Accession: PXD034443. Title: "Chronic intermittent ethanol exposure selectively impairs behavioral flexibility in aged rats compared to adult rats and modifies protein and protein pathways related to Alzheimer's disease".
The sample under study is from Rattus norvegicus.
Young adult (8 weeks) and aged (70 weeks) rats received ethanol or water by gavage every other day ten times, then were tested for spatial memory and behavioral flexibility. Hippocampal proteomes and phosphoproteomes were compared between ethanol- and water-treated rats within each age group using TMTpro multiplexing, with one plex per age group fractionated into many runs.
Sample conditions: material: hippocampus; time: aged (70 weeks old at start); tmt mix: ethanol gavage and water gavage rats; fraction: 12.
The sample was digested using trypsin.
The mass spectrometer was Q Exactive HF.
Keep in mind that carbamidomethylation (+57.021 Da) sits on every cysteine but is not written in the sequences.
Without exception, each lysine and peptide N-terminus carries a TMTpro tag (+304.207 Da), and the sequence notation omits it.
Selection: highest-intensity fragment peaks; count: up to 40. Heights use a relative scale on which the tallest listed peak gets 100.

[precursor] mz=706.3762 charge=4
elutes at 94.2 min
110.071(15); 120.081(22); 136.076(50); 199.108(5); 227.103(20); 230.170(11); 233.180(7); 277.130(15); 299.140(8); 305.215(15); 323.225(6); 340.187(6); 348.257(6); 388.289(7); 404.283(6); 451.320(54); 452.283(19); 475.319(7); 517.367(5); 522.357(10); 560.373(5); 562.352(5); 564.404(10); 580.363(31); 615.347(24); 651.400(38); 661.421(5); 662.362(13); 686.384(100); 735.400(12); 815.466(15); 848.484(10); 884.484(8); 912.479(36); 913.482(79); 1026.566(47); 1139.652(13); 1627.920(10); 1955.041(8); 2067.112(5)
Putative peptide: FPEGLVTGSLPASCQQALPFGSVR
Chance of being right: 60%
Fragment ions: 120.081 is F immonium, 452.283 is b1, 305.215 is cleaved tag, 662.362 is y6, 735.400 is b4, 848.484 is b5